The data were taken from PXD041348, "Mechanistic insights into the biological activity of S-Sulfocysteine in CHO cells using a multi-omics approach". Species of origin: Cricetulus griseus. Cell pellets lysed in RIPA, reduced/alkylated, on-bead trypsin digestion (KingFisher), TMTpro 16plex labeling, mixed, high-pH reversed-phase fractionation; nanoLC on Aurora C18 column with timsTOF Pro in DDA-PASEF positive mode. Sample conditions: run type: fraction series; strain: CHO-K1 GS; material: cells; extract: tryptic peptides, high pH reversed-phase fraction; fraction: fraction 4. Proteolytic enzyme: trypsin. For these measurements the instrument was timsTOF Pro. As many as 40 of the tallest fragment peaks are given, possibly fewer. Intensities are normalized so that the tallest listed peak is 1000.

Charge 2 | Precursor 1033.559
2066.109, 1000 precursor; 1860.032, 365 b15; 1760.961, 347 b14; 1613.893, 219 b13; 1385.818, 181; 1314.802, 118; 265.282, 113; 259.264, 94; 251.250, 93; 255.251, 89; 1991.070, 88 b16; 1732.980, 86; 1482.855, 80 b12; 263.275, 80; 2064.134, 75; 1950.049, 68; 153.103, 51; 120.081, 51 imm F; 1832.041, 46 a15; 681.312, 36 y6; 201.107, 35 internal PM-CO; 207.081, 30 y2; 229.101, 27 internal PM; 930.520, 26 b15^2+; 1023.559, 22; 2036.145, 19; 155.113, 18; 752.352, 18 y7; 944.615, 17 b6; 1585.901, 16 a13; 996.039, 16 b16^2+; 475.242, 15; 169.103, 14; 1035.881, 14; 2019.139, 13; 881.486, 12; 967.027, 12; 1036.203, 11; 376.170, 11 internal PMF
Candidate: [TMTpro]-RVIISAPSADAPMFVMG
Probability correct: 70%
Not ruled out: [TMTpro]-RVILSAPSADAPMFVMG, 25%
Measured neutral mass: 2065.103 Da